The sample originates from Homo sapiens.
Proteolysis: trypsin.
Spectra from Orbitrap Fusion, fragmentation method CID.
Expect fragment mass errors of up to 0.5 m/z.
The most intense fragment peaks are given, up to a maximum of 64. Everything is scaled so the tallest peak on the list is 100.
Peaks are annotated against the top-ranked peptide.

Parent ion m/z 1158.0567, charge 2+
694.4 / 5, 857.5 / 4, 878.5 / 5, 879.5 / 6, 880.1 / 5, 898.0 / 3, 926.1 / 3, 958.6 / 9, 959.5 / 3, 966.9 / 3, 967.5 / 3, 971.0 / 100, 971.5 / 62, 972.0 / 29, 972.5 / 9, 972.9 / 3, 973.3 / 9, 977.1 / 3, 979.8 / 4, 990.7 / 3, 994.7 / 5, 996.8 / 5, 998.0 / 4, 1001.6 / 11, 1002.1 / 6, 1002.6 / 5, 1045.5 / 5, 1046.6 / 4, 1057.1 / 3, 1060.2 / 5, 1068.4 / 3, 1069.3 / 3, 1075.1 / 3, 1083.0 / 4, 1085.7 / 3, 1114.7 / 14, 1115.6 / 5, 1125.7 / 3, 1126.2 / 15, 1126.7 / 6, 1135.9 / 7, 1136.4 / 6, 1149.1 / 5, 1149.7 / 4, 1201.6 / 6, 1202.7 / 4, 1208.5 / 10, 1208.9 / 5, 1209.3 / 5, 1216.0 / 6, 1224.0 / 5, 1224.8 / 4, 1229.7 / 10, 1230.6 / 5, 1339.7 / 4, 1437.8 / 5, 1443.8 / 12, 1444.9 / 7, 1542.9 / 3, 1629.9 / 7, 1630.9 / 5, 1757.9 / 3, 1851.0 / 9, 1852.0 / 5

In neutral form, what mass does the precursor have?
Using (m/z − 1.00728) × 2, the mass is 2314.099 Da.

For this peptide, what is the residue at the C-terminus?
K = lysine.

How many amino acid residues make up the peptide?
The peptide has 24 residues.

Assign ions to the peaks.
| m/z | ion |
|---|---|
| 694.4 | y8+ |
| 857.5 | y9+ +Y |
| 958.6 | y10+ +T |
| 1114.7 | y12+ +GV |
| 1229.7 | y13+ +D |
| 1443.8 | y15+ +TI |
| 1542.9 | y16+ +V |
| 1629.9 | y17+ +S |
| 1757.9 | y19+ +GA |
| 879.5 | y19++ |
| 1001.6 | y21++ +PF |
| 1201.6 | b12+ |
| 1339.7 | b14-H2O+ |
| 1149.1 | precursor-H2O++ |
| 959.5 | y10+ isotope |
| 1115.6 | y12+ isotope |
| 1202.7 | b12+ isotope |
| 1444.9 | y15+ isotope |
| 1630.9 | y17+ isotope |

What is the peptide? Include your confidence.
PSEPFGASVTIDGVTYGSGTASSK - 99%

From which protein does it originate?
Microprocessor complex subunit DGCR8 (DGCR8, Q8WYQ5), residues 538 to 561.

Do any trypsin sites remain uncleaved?
The peptide contains none.